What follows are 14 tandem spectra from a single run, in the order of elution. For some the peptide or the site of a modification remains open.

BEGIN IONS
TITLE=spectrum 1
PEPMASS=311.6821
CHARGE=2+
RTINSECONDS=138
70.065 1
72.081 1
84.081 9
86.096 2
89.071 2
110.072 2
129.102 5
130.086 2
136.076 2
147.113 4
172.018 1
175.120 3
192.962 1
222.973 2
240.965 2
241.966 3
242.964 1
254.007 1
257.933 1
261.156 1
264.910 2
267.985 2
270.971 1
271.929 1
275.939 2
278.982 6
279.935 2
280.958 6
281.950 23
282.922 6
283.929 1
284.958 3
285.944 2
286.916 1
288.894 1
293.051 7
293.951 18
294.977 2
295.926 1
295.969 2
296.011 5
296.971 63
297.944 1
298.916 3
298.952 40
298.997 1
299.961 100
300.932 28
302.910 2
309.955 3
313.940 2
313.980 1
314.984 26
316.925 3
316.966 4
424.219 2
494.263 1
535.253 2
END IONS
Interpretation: unassigned
Precursor neutral mass: 621.350 Da

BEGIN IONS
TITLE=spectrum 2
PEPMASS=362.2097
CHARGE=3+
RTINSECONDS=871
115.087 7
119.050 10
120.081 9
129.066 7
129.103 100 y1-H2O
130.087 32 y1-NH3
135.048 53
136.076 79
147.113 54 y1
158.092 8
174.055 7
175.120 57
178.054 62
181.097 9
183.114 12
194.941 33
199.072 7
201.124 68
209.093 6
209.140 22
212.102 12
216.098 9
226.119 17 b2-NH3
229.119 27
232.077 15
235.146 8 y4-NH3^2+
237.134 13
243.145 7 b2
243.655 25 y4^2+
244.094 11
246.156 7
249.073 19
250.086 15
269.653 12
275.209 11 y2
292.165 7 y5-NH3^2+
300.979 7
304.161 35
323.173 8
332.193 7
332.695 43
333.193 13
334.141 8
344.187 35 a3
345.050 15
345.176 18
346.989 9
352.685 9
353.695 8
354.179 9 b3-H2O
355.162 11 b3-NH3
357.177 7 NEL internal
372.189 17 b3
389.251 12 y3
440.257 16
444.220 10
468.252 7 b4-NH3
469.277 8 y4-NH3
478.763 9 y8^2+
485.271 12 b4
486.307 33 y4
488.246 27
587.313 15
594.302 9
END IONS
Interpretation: KNELNPNKK
Assignment confidence: confident, 99%
Mods: none; Share of listed intensity explained: 33%; Precursor neutral mass: 1083.607 Da

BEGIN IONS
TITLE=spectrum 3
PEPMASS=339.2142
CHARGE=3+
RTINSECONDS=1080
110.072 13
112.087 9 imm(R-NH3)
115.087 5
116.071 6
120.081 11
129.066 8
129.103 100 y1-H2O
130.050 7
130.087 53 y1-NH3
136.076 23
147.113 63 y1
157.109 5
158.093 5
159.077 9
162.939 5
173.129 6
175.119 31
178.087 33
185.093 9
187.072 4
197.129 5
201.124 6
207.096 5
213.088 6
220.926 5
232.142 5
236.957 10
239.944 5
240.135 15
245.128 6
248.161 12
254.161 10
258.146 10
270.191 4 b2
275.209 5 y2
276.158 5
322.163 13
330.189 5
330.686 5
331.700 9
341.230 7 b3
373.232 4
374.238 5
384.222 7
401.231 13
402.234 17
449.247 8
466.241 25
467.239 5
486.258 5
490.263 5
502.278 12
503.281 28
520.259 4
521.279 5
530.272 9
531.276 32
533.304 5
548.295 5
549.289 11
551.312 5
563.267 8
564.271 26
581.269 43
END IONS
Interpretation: RIATAVEKK
Assignment confidence: possible, 40%
Precursor neutral mass: 1014.621 Da

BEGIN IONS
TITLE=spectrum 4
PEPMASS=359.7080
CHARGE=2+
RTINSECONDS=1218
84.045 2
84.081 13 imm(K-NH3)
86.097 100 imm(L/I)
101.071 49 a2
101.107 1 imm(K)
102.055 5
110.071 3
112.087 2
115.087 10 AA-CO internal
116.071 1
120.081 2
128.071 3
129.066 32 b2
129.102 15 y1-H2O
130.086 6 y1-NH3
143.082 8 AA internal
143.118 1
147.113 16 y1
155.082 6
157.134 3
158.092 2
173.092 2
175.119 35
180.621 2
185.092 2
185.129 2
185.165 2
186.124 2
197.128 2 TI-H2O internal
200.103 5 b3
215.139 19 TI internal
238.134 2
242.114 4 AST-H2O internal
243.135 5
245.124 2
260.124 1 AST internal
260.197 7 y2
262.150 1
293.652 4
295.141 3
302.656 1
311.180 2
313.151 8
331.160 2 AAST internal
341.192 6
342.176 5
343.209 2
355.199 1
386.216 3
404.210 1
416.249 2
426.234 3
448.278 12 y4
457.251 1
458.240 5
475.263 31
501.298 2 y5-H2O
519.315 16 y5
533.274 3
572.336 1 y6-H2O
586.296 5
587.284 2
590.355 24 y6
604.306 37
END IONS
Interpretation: GAAASTIK
Assignment confidence: likely, 80%
Precursor neutral mass: 717.401 Da

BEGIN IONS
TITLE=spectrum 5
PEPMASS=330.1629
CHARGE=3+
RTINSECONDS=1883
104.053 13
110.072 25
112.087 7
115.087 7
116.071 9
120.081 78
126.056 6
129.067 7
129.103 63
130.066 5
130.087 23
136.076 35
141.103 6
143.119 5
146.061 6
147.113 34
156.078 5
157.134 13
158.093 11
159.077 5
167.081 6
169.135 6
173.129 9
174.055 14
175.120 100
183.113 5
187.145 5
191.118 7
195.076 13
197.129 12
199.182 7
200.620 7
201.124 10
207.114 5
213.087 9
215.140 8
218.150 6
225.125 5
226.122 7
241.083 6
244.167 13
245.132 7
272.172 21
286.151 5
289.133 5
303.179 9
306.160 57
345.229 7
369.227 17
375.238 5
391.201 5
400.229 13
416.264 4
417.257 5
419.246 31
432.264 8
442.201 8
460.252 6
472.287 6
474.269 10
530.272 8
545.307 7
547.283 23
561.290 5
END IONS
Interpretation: no reliable match
Precursor neutral mass: 987.467 Da

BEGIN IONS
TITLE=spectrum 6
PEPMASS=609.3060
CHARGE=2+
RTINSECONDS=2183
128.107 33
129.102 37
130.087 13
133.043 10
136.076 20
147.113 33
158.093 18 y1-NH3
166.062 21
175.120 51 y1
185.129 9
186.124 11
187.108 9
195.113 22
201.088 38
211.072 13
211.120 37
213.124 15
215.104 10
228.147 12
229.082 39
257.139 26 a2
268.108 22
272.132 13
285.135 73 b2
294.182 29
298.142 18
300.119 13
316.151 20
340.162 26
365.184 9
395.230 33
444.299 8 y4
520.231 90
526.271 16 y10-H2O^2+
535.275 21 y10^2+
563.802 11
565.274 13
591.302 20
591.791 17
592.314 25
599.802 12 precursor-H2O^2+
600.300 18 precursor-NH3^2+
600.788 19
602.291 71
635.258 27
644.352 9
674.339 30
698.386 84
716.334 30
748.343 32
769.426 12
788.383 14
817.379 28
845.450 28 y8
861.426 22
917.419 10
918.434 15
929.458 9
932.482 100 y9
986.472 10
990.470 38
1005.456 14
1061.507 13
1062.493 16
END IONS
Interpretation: FHSGNTEGLVR via the M+1 peak
Assignment confidence: unlikely, 35%
Runners-up: VSC(cam)GAVAAGAAAGR - unlikely, 30%
Different peptides fit this precursor.
Precursor neutral mass: 1216.597 Da (M+1 peak)

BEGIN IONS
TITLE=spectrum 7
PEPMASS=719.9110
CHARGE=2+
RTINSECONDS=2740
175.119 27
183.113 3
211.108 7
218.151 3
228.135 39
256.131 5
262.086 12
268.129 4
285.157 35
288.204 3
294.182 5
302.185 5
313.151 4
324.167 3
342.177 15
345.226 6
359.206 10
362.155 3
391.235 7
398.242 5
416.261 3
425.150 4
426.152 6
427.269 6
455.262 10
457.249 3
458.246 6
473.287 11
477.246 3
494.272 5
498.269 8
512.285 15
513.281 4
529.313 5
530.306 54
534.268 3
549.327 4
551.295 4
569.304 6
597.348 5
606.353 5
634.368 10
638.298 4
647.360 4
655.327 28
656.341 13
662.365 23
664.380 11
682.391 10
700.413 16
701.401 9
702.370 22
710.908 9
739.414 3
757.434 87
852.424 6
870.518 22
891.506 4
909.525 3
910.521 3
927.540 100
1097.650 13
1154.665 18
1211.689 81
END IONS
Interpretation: unassigned
Precursor neutral mass: 1437.807 Da

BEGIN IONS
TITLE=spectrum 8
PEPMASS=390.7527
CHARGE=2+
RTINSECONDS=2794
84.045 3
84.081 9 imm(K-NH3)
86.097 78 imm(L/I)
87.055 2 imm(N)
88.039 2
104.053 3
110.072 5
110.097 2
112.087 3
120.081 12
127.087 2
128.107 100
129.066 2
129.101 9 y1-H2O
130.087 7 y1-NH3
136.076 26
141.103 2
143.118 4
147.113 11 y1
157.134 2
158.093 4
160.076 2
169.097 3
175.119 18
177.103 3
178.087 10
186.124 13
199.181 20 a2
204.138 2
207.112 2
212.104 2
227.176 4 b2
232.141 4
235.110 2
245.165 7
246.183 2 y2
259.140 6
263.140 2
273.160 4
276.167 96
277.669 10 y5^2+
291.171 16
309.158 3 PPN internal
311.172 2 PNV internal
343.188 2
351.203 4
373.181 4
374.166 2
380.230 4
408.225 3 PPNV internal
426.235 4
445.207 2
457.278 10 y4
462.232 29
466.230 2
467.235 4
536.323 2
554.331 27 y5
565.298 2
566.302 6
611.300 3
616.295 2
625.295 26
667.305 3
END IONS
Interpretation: ILPPNVK
Assignment confidence: possible, 40%
Precursor neutral mass: 779.491 Da

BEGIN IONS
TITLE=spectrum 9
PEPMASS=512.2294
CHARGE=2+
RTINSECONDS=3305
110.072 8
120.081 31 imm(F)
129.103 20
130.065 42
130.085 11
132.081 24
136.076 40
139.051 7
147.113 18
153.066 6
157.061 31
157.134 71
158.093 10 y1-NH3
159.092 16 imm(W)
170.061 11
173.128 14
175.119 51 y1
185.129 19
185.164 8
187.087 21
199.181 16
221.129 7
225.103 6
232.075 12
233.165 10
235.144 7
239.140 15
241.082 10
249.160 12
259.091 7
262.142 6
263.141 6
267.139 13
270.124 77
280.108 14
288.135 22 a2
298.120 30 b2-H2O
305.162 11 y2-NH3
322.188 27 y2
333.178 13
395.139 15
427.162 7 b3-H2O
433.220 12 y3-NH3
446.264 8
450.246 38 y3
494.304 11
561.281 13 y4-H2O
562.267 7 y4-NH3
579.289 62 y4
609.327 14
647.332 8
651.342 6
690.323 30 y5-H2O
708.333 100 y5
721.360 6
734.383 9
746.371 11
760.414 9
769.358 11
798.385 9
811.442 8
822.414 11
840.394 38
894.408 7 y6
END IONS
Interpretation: EWEEQFR
Assignment confidence: confident, 99%
Mods: none; Share of listed intensity explained: 39%; Precursor neutral mass: 1022.444 Da
Probably mixed in: AIAC(cam)YLADK, charge 2, m/z 512.76; its peaks: y1 147.11, b2 185.13, y2 262.14, y3 333.18, y4 446.26, y5 609.33, y6 769.36, y7 840.39

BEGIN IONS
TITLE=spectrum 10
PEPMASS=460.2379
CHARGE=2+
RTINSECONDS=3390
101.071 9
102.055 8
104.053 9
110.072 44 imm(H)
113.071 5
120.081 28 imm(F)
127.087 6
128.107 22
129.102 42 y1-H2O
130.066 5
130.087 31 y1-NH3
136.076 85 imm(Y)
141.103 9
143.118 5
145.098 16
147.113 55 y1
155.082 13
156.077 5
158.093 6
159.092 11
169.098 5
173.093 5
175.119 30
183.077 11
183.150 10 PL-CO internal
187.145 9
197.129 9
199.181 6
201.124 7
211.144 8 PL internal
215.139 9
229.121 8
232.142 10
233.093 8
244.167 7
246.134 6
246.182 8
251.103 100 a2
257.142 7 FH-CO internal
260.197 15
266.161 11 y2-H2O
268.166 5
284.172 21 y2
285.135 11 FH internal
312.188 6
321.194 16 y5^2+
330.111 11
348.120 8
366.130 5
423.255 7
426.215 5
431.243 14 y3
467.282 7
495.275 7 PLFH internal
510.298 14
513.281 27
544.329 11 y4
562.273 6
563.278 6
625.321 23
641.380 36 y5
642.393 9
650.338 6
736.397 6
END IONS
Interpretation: DYPLFHK
Assignment confidence: probable, 90%
Mods: none; Share of listed intensity explained: 55%; Precursor neutral mass: 918.461 Da

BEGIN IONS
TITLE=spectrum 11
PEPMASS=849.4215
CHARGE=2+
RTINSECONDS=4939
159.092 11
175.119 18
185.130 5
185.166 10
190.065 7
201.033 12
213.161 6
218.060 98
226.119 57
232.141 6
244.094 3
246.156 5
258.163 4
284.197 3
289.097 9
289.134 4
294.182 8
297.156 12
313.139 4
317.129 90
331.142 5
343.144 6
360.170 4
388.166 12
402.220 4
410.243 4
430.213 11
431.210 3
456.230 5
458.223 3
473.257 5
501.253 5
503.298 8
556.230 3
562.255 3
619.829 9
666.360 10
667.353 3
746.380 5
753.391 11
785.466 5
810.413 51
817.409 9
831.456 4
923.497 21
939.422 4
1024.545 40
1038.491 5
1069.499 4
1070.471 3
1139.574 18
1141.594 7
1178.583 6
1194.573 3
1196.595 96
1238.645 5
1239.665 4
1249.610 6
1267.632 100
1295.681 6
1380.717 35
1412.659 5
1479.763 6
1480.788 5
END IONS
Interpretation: no reliable match
Precursor neutral mass: 1696.828 Da

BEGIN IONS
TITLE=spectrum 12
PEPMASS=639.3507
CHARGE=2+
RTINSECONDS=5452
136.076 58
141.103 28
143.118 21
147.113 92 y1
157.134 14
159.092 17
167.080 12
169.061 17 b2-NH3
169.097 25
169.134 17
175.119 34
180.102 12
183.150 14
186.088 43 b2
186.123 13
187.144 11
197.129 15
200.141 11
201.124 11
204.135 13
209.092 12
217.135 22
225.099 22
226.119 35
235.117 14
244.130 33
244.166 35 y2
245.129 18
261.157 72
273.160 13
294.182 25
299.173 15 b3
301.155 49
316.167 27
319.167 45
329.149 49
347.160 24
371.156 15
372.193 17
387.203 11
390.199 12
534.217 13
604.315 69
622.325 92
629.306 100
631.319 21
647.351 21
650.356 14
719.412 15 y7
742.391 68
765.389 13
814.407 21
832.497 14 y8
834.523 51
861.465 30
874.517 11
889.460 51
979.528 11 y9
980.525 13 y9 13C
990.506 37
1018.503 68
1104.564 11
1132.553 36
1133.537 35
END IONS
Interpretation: GQIM(ox)IGSALFPK
Assignment confidence: likely, 80%
Precursor neutral mass: 1276.687 Da

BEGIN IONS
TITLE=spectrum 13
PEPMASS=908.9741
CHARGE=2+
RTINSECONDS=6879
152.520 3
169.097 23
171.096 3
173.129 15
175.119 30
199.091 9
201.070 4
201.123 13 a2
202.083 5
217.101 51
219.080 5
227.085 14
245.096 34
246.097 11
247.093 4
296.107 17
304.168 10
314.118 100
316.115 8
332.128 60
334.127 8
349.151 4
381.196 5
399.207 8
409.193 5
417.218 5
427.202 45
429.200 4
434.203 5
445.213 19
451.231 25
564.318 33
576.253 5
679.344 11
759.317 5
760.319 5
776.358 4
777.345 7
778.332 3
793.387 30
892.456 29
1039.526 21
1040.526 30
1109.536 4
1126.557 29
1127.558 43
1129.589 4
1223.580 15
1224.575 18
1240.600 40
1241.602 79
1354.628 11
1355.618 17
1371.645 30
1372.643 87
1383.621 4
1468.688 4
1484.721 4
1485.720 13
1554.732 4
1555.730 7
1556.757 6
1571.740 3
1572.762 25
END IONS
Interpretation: DLSLAVYLFDEYLQK
Assignment confidence: possible, 50%
Precursor neutral mass: 1815.934 Da

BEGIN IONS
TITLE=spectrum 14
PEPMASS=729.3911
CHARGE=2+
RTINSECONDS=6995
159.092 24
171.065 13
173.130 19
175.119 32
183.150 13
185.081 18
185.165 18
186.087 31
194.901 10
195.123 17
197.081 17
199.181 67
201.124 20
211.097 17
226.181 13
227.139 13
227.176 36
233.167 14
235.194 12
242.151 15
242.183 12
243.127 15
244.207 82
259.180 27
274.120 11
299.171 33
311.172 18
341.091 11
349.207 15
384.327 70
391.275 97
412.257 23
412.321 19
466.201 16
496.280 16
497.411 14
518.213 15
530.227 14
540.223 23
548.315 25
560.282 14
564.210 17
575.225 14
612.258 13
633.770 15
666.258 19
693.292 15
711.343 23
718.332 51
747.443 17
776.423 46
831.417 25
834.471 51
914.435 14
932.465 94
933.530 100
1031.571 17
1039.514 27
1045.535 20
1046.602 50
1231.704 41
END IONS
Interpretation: no reliable match
Precursor neutral mass: 1456.768 Da

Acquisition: The sample comes from Bombyx mori. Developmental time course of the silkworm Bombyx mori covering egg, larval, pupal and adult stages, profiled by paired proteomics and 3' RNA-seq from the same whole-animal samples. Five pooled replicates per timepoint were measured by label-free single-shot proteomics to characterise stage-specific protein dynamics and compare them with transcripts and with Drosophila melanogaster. Sample details: material: whole animal; time: pupa, day 3 post-pupation; stage: pupa. The proteins underwent trypsin digestion. Tandem mass spectra were obtained on Orbitrap Exploris 480 by means of HCD fragmentation.